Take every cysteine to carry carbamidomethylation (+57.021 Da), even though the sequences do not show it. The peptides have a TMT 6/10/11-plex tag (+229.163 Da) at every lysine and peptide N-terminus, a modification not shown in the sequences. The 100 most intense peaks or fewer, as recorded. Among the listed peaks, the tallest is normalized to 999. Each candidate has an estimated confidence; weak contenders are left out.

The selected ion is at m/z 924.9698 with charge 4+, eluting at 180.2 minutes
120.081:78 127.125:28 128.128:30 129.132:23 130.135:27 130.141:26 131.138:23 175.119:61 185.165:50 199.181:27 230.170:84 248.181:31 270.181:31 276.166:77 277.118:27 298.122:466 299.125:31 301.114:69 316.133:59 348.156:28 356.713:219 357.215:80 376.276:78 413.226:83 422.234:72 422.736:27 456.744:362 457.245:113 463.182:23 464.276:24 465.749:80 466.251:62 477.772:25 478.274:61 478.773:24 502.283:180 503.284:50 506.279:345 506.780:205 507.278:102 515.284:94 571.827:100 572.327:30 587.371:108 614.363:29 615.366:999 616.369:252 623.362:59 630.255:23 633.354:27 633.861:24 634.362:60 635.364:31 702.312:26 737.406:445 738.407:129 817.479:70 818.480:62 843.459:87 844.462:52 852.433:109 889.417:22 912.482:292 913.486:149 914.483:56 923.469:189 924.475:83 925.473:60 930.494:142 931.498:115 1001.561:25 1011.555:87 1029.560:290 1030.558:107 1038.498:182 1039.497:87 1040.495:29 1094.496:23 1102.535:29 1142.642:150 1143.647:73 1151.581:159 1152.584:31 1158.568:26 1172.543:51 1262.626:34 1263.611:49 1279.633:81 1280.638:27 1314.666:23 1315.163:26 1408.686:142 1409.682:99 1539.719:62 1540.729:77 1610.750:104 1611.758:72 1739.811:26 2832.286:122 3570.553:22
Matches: {"ASNLPMSVIIVGVGGADFEAMEQLDADGGPLHTR": "99%"}
Mods: only the fixed ones
Molecular formula: C157[13C]4H259N42[15N]O52S2
Precursor mass error: +0.3 ppm
Intensity explained: 66%
Cleavages seen: 19 of 33
Protein match: Copine-1 (CPNE1, Q99829)
Precursor neutral mass: 3695.850 Da
Residues the ladder does not order: A1-N3, P5-M6, I10-F18, D25-A26, P30-L31
Identified fragments: 120.081 = F immonium, 127.125 = reporter ion, 128.128 = reporter ion, 129.132 = reporter ion, 130.135 = reporter ion, 130.141 = reporter ion, 131.138 = reporter ion, 175.119 = y1, 230.170 = intact tag, 270.181 = IVG internal, 276.166 = y2, 277.118 = FE internal, 298.122 = PMS-H2O internal, 299.125 = PMS-H2O internal M+1, 301.114 = GGAD internal, 316.133 = PMS internal, 348.156 = FEA internal, 413.226 = y3, 463.182 = ADFE internal, 502.283 = b3, 503.284 = b3 M+1, 587.371 = a4, 615.366 = b4, 616.369 = b4 M+1, 623.362 = y5, 737.406 = y7, 738.407 = y7 M+1, 843.459 = b6, 844.462 = b6 M+1, 852.433 = y8, 912.482 = b7-H2O, 913.486 = b7-H2O M+1, 914.483 = b7-H2O M+2, 930.494 = b7, 931.498 = b7 M+1, 1001.561 = a8, 1011.555 = b8-H2O, 1029.560 = b8, 1030.558 = b8 M+1, 1038.498 = y10, 1039.497 = y10 M+1, 1040.495 = y10 M+2, 1142.642 = b9, 1143.647 = b9 M+1, 1151.581 = y11, 1152.584 = y11 M+1, 1279.633 = y12, 1280.638 = y12 M+1, 1408.686 = y13, 1409.682 = y13 M+1, 1539.719 = y14, 1540.729 = y14 M+1, 1610.750 = y15, 1611.758 = y15 M+1, 1739.811 = y16

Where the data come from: The biological material was derived from Homo sapiens. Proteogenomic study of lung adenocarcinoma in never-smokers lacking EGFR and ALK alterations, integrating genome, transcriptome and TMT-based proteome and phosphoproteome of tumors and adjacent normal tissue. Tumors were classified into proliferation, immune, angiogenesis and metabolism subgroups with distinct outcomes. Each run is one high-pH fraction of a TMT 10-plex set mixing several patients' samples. Recorded for this sample: material: lung tissue; clinical group: never-smoker lung adenocarcinoma without EGFR or ALK alteration; extract: tryptic peptides, high-pH reversed-phase fraction, global proteome; fraction: 22. The enzyme used for digestion was trypsin. These are HCD spectra acquired on Q Exactive.